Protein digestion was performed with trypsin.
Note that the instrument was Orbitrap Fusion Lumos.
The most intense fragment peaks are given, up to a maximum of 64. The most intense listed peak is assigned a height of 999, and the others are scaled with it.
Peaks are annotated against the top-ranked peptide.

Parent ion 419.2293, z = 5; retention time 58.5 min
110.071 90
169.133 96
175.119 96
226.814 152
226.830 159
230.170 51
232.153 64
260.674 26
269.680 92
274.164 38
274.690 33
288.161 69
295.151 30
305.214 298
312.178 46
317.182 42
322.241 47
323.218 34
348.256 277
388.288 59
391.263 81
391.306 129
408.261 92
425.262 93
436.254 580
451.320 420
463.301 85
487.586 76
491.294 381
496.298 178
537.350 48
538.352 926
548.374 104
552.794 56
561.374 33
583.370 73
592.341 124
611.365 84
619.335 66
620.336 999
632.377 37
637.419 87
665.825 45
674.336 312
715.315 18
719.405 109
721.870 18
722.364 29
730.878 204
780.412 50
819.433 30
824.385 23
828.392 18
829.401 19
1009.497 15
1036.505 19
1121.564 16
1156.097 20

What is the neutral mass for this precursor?
Take the m/z, subtract 1.00728, multiply what remains by 5, and you get 2091.110 Da.

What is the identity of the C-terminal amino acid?
Residue: arginine (R).

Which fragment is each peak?
  110.071 imm(H)
  175.119 y1
  295.151 y2-NH3
  305.214 cleaved tag
  312.178 y2
  317.182 y5^2
  408.261 a1
  425.262 y3
  436.254 b1
  487.586 y12^3
  496.298 y4
  552.794 y8^2
  632.377 b3
  665.825 y11-NH3^2
  674.336 y11^2
  721.870 b10-NH3^2
  722.364 y12-NH3^2
  730.878 y12^2
  780.412 y13^2
  819.433 y6

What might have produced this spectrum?
[+304.2071]-MPVLGADREWHAIHR
Est. probability: 99%

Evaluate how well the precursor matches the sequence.
Calc. m/z 419.2297, error -0.9 ppm.

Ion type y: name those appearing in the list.
y1, y2, y3, y4, y5, y6, y8, y11, y12 and y13.

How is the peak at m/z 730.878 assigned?
The peak at m/z 730.878 is the ion y12^2, which here means the last 12 residues (LGADREWHAIHR), charge 2+.